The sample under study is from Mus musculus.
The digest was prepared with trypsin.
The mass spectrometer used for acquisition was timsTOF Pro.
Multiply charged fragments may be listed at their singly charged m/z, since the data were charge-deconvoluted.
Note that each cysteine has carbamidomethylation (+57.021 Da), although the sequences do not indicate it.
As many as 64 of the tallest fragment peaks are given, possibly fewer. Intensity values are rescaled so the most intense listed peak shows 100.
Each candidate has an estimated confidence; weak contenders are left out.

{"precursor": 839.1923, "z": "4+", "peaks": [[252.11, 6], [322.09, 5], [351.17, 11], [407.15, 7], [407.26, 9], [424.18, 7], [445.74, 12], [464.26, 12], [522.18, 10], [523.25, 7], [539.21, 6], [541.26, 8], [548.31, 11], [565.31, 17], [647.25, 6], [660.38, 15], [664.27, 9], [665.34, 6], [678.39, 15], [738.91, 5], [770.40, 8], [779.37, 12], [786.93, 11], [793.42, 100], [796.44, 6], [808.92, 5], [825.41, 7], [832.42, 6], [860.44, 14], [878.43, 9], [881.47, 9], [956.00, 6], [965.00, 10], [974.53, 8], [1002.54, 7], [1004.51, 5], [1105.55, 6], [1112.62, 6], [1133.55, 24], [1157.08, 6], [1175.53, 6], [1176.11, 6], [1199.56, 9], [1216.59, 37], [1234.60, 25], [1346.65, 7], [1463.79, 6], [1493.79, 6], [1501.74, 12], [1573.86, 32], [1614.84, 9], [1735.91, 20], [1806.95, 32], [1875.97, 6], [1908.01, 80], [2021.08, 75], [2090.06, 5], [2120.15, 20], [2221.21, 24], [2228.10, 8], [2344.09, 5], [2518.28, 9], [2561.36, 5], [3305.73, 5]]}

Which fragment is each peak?
ion	m/z
b_2	252.11
b_3	351.17
y_3	407.26
b_8(2+)	445.74
b_4	464.26
int PNETV	541.26
b_5	565.31
b_6-H2O	660.38
b_6	678.39
y_13(2+)	786.93
b_7	793.42
y_17-NH3(2+)	1002.54
b_9	1004.51
b_10	1133.55
b_11-H2O	1216.59
b_11	1234.60
y_26-NH3(2+)	1493.79
y_14	1735.91
y_15	1806.95
y_16	1908.01
y_17	2021.08
y_18	2120.15
y_19	2221.21
y_22	2561.36

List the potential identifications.
* NHVITIDPNETVLTAYPYRPHSSLLDFLK [near certain]

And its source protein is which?
Membrane-spanning 4-domains, subfamily A, member 14 (Ms4a14, A0A087WSD2), residues 11 to 39.

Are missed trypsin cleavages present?
None present.

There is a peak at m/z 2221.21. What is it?
m/z 2221.21 = y_19; the last 19 residues (TVLTAYPYRPHSSLLDFLK), charge 1+.